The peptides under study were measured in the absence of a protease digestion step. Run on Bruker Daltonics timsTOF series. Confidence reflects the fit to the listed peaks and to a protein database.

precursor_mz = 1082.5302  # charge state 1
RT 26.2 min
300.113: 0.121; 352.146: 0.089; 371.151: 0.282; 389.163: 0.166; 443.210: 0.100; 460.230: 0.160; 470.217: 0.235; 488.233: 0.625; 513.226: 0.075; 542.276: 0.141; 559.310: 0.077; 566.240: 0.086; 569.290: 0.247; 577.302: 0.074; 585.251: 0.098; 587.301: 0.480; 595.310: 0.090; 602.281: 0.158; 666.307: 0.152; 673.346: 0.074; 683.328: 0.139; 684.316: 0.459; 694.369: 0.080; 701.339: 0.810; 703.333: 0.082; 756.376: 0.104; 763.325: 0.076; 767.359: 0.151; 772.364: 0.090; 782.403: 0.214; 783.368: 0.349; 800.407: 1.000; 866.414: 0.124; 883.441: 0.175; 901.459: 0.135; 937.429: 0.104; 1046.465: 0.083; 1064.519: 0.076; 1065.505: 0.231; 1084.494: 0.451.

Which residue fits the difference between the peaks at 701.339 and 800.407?
That is a gap of 99.068, so it matches valine (V) (residue mass 99.068).

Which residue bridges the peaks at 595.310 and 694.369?
The distance between the peaks is 99.059, which fits the residue mass of valine (V), 99.068.

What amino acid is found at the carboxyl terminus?
Y, tyrosine.

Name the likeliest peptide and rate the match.
1. SETAVVNVTY (99%)

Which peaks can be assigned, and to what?
389.163 b4, 460.230 a5, 470.217 b5-H2O, 488.233 b5, 559.310 a6, 569.290 b6-H2O, 577.302 y5-H2O, 587.301 b6, 595.310 y5, 673.346 a7, 683.328 b7-H2O, 684.316 b7-NH3, 694.369 y6, 701.339 b7, 782.403 b8-H2O, 783.368 b8-NH3, 800.407 b8, 883.441 b9-H2O, 901.459 b9, 1064.519 p-H2O, 1065.505 p-NH3